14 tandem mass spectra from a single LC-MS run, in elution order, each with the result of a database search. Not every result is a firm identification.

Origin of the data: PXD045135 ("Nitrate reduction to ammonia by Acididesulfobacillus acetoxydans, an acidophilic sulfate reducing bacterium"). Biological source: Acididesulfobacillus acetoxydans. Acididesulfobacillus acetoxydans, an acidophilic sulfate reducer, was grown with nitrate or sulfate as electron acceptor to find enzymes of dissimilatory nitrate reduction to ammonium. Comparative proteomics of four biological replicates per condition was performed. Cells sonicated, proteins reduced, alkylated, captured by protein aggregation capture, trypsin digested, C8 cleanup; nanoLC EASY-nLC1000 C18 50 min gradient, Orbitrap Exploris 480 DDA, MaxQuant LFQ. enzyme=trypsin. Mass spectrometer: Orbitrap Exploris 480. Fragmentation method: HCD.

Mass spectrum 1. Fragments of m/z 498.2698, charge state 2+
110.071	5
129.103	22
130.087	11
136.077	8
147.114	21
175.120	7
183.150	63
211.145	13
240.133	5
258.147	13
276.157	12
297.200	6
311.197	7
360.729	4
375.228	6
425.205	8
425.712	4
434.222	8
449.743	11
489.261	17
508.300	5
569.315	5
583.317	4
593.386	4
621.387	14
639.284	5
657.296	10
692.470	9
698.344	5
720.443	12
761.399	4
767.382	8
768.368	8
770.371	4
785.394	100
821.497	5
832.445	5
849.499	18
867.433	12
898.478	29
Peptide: PISERHEK
Conf.: 99%
Backbone bonds with an ion: 6 of 7
Annotation: 785.394 is y(6) | 183.150 is a(2) | 898.478 is y(7) | 129.103 is y(1)-H2O | 147.114 is y(1) | 489.261 is precursor-H2O++ | 258.147 is y(2)-H2O | 211.145 is b(2) | 276.157 is y(2) | 130.087 is y(1)-NH3 | 449.743 is y(7)++ | 767.382 is y(6)-H2O | 768.368 is y(6)-NH3 | 569.315 is y(4) | 110.071 is imm(H) | 583.317 is b(5)

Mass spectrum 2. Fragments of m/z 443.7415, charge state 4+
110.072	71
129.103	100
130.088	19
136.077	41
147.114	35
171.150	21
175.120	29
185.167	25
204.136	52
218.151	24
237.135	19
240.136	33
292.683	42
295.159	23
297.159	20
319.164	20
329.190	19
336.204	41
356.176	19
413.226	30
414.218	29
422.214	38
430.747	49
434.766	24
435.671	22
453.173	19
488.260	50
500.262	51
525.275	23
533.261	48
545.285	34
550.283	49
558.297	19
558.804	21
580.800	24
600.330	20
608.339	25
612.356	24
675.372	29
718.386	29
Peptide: VVHYLANN[Deamidated]GKEKVDGK
Conf.: 98%
Backbone bonds with an ion: 11 of 15
Annotation: 129.103 is y(1)-H2O | 110.072 is imm(H) | 204.136 is y(2) | 488.260 is y(9)++ | 430.747 is y(8)++ | 336.204 is b(3) | 136.077 is imm(Y) | 147.114 is y(1) | 545.285 is y(10)++ | 675.372 is y(6) | 414.218 is HYL internal | 718.386 is b(13)-H2O++ | 580.800 is y(11)++ | 612.356 is b(5) | 525.275 is y(14)+++ | 171.150 is a(2) | 319.164 is y(3) | 130.088 is y(1)-NH3 | 329.190 is y(6)-H2O++ | 558.297 is y(15)+++ | 237.135 is VH internal

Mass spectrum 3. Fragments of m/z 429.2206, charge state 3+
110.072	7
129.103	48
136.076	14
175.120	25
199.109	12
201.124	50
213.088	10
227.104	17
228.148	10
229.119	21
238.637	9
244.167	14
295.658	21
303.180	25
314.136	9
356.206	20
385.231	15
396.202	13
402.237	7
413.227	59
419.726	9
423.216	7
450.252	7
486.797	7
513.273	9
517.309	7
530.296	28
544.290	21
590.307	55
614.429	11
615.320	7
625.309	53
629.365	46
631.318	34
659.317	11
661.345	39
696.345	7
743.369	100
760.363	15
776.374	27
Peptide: RAQGPDAGT[Dehydrated]FGAR
Conf.: 85%
Could also be: other, probability 15%
Backbone bonds with an ion: 9 of 12
Annotation: 413.227 is b(4) | 590.307 is y(6) | 625.309 is b(6) | 661.345 is y(7) | 776.374 is y(8) | 175.120 is y(1) | 303.180 is y(3) | 295.658 is y(6)++ | 356.206 is b(3) | 385.231 is a(4) | 396.202 is b(4)-NH3 | 228.148 is b(2) | 213.088 is PD internal | 696.345 is b(7) | 423.216 is precursor-H2O+++ | 450.252 is y(4)

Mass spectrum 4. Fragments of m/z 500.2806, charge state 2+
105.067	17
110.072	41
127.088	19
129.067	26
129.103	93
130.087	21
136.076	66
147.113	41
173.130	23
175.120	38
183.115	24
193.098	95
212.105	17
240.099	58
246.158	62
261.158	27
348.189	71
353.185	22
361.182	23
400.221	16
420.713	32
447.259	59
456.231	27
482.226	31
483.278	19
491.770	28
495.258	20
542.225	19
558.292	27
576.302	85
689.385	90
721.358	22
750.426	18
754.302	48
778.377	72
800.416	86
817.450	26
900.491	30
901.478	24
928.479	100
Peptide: VT[Dehydrated]QLEVSGGK
Conf.: 90%
Backbone bonds with an ion: 8 of 9
Annotation: 129.103 is y(1)-H2O | 689.385 is y(7) | 800.416 is y(8)-NH3 | 576.302 is y(6) | 348.189 is y(4) | 447.259 is y(5) | 147.113 is y(1) | 900.491 is y(9) | 491.770 is precursor-NH3++ | 261.158 is y(3) | 558.292 is y(6)-H2O | 817.450 is y(8) | 183.115 is b(2) | 130.087 is y(1)-NH3 | 400.221 is y(8)-H2O++

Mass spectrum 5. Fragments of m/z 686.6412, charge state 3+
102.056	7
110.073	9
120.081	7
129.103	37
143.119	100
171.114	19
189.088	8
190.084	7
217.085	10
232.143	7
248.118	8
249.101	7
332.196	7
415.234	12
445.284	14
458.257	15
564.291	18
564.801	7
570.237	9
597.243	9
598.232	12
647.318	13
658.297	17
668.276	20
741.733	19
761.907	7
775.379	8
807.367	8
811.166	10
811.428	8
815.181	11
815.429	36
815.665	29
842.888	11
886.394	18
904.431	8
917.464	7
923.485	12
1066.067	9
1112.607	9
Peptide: GAGTSAEETTQVEQGTGAEGR, carrying a sodium ion in place of a proton (+21.982 Da) at an undetermined site
Conf.: 40%
Could also be: other, probability 60%
Annotation: 886.394 is y(17)++ | 647.318 is y(7) | 842.888 is y(16)++ | 775.379 is y(8) | 807.367 is y(15)++ | 904.431 is y(9) | 102.056 is imm(E) | 232.143 is y(2)

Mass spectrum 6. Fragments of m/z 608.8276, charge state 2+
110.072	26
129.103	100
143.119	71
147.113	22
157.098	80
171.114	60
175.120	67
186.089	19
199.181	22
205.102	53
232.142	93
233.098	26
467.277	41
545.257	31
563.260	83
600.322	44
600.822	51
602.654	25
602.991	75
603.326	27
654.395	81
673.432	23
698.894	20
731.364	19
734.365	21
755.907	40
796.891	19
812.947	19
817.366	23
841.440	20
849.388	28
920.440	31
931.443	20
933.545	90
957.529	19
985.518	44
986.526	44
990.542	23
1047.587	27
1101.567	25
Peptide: VGIIRDW[Oxidation]EGR
Conf.: 40%
Could also be: other, probability 60%
Annotation: 129.103 is a(2) | 232.142 is y(2) | 563.260 is y(4) | 654.395 is b(6) | 157.098 is b(2) | 175.120 is y(1) | 600.822 is precursor-NH3++ isotope | 986.526 is b(8) isotope | 600.322 is precursor-NH3++ | 985.518 is b(8) | 545.257 is y(4)-H2O | 817.366 is y(6)-NH3

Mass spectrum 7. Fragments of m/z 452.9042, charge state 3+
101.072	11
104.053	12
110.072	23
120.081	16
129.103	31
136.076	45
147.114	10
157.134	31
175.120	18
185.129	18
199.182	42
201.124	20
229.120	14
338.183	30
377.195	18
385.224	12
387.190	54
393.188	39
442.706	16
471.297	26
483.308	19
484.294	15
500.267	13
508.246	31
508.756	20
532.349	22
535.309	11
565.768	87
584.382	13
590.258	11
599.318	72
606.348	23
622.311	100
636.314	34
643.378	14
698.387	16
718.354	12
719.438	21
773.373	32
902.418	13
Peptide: ILDLEHKDW[Dioxidation]R
Conf.: 90%
Backbone bonds with an ion: 7 of 9
Annotation: 622.311 is y(9)++ | 565.768 is y(8)++ | 387.190 is y(5)++ | 199.182 is a(2) | 393.188 is y(2) | 636.314 is y(4) | 773.373 is y(5) | 110.072 is imm(H) | 201.124 is LD-CO internal | 175.120 is y(1) | 442.706 is y(6)-H2O++ | 229.120 is LD internal | 902.418 is y(6)

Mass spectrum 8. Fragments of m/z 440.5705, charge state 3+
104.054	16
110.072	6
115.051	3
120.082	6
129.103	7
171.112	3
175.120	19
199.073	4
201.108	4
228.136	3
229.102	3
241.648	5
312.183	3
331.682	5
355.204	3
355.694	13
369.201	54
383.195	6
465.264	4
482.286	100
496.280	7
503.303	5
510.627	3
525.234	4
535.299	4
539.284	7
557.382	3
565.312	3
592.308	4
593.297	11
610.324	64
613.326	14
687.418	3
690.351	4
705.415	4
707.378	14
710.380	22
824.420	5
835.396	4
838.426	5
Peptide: ALS[Dehydrated]ELNPMLGHR
Conf.: 50%
Could also be: ALSE[Dehydrated]LNPMLGHR, probability 40%; other, probability 10%
Localization is not certain.
Annotation for the first candidate: 482.286 is y(4) | 610.324 is b(6) | 369.201 is y(3) | 710.380 is y(6) | 175.120 is y(1) | 104.054 is imm(M) | 613.326 is y(5) | 707.378 is b(7) | 355.694 is y(6)++ | 593.297 is b(6)-NH3 | 496.280 is b(5) | 383.195 is b(4) | 110.072 is imm(H) | 824.420 is y(7) | 838.426 is b(8) | 241.648 is y(4)++ | 592.308 is b(6)-H2O | 465.264 is y(4)-NH3 | 199.073 is S[Dehydrated]E internal | 690.351 is b(7)-NH3 | 201.108 is PM-CO internal | 228.136 is LN internal | 171.112 is LG internal | 229.102 is PM internal | 312.183 is y(2)

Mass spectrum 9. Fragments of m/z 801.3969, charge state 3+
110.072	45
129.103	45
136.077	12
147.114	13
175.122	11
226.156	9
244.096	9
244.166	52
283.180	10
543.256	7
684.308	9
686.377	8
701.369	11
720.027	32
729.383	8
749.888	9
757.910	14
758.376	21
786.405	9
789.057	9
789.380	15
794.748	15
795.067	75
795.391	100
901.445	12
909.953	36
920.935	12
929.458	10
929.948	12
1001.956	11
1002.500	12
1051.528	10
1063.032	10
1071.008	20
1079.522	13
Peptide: QDGPGKPSRWEEFTIEYHPK as its M+1 isotope
Conf.: 90%
Backbone bonds with an ion: 9 of 19
Annotation: 795.391 is precursor-NH3+++ | 795.067 is precursor-H2O+++ | 244.166 is y(2) | 129.103 is y(1)-H2O | 110.072 is imm(H) | 909.953 is y(14)++ | 758.376 is y(19)+++ | 1071.008 is b(18)-NH3++ | 147.114 is y(1) | 1079.522 is b(18)++ | 901.445 is y(14)-NH3++ | 136.077 is imm(Y) | 920.935 is b(16)-NH3++ | 1002.500 is y(16)++ | 1001.956 is b(17)-H2O++ | 929.458 is b(16)++ | 283.180 is PGK internal | 684.308 is b(12)++ | 226.156 is y(2)-H2O | 786.405 is y(6) | 244.096 is b(2) | 543.256 is IEYH internal

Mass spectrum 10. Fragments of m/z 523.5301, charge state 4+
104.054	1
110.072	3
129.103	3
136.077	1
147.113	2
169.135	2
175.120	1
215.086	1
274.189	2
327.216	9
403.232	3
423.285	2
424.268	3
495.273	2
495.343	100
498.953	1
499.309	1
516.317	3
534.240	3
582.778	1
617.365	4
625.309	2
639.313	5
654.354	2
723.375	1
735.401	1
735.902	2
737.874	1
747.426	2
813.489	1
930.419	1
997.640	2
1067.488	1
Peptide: MAAHLENYHPLPVTLEVR as its M+1 isotope
Conf.: 99%
Backbone bonds with an ion: 8 of 17
Annotation: 639.313 is b(11)++ | 617.365 is y(5) | 110.072 is imm(H) | 516.317 is y(4) | 534.240 is b(9)++ | 403.232 is y(3) | 274.189 is y(2) | 175.120 is y(1) | 813.489 is y(7) | 104.054 is imm(M) | 1067.488 is b(9) | 930.419 is b(8) | 136.077 is imm(Y)

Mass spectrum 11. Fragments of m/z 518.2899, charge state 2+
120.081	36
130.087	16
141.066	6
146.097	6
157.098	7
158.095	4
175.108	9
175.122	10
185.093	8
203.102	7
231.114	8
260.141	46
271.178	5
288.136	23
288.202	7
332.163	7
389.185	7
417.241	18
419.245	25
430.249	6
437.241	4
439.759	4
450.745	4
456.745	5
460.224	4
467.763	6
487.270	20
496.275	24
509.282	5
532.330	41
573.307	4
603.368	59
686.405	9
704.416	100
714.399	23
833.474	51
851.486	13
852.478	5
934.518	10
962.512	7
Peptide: TTFT[Dehydrated]ALMLR
Conf.: 45%
Could also be: TT[Dehydrated]FTALMLR, probability 25%; other, probability 30%
Localization is not certain.
Annotation for the first candidate: 603.368 is y(5) | 833.474 is y(7) | 532.330 is y(4) | 120.081 is imm(F) | 419.245 is y(3) | 417.241 is y(7)++ | 175.122 is y(1) | 934.518 is y(8) | 175.108 is a(2) | 686.405 is y(6) | 185.093 is b(2)-H2O | 231.114 is FT[Dehydrated] internal | 332.163 is b(3)-H2O | 203.102 is b(2) | 288.202 is y(2) | 467.763 is y(8)++ | 509.282 is precursor-H2O++ | 271.178 is y(2)-NH3 | 158.095 is y(1)-NH3

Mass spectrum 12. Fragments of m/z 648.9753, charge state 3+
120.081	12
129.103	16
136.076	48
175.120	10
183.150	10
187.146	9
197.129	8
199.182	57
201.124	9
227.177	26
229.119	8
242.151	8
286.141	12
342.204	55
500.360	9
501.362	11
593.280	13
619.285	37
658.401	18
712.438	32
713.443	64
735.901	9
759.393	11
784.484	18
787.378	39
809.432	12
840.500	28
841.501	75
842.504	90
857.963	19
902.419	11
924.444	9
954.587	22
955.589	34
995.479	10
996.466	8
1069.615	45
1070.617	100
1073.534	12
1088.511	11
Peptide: unassigned

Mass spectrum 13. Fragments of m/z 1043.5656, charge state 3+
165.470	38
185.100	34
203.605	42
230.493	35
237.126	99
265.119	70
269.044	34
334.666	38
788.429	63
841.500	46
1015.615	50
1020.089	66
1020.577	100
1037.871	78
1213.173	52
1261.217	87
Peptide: TYLDNPASNIPLDKIKNSELIGDLGSALR as its M+1 isotope
Conf.: 45%
Could also be: TYLDNPASNIPLDKIKN[Deamidated]SELIGDLGSALR, probability 5%; other, probability 50%
A deamidated peptide is hard to tell from a heavier isotope of the unmodified one.
Annotation for the first candidate: 237.126 is a(2) | 1261.217 is y(24)++ | 265.119 is b(2) | 1020.089 is y(19)++ | 788.429 is y(8)

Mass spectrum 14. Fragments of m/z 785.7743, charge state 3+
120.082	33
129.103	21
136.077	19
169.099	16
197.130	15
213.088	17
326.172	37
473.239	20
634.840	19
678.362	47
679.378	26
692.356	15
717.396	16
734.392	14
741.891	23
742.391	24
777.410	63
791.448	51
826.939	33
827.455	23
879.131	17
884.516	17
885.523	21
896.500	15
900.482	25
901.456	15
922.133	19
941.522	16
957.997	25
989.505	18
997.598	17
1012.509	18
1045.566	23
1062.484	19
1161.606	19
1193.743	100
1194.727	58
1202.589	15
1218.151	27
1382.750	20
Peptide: DPLFLAEDFIPVILEEIRPK as its M+1 isotope
Conf.: 85%
Could also be: other, probability 15%
Backbone bonds with an ion: 6 of 19
Annotation: 1193.743 is y(10) | 326.172 is b(3) | 120.082 is imm(F) | 129.103 is y(1)-H2O | 885.523 is y(7) isotope | 473.239 is b(4) | 884.516 is y(7) | 213.088 is b(2) | 997.598 is y(8) | 941.522 is y(16)++